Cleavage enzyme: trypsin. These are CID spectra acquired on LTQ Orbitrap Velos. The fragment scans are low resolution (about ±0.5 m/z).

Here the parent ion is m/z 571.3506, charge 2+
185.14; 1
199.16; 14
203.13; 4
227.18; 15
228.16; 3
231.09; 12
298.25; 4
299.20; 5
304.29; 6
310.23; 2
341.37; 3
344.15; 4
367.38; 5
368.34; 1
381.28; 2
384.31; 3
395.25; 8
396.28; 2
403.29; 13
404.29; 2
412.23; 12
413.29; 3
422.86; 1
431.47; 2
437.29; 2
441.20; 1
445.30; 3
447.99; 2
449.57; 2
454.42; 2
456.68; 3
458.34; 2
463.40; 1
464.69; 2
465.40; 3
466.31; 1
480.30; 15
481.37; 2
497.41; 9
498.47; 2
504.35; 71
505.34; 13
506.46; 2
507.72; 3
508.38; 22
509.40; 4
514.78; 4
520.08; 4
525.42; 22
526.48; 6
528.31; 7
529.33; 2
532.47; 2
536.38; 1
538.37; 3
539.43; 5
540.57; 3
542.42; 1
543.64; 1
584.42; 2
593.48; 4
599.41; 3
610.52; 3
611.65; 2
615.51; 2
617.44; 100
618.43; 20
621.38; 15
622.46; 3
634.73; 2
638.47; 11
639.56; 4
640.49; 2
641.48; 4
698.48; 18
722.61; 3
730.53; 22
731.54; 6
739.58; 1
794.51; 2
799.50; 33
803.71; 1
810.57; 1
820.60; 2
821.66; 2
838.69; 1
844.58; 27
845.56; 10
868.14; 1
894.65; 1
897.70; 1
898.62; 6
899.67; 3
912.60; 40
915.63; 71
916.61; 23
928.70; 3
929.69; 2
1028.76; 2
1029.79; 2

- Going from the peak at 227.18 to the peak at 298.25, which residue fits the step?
  They sit 71.07 apart, and that matches alanine (A) (residue mass 71.04).

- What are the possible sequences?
  LLANLITVER
Confidence in the match: 99%

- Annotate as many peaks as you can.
  a2 199.16, b2 227.18, b3 298.25, y2 304.29, a4 384.31, b4-NH3 395.25, b4-NH3 iso1 396.28, y3 403.29, y3 iso1 404.29, b4 412.23, b4 iso1 413.29, a5 497.41, y4 504.35, y4 iso1 505.34, b5-NH3 508.38, b5-NH3 iso1 509.40, b5 525.42, b5 iso1 526.48, y5-H2O 599.41, a6 610.52, y5 617.44, y5 iso1 618.43, b6-NH3 621.38, b6-NH3 iso1 622.46, b6 638.47, b6 iso1 639.56, b7-NH3 722.61, y6 730.53, y6 iso1 731.54, b8-NH3 821.66, y7 844.58, y7 iso1 845.56, y8-NH3 898.62, y8-NH3 iso1 899.67, y8 915.63, y8 iso1 916.61

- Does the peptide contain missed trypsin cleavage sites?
  None were missed.

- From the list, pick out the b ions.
  b2, b3, b4, b5 and b6.

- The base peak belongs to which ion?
  The identity of the m/z 617.44 peak is y5: the last 5 residues (ITVER), charge 1+.

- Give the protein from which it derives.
  ABC transporter ATP binding protein (mhp611, Q5ZZU6, Mesomycoplasma hyopneumoniae), residues 28 to 37.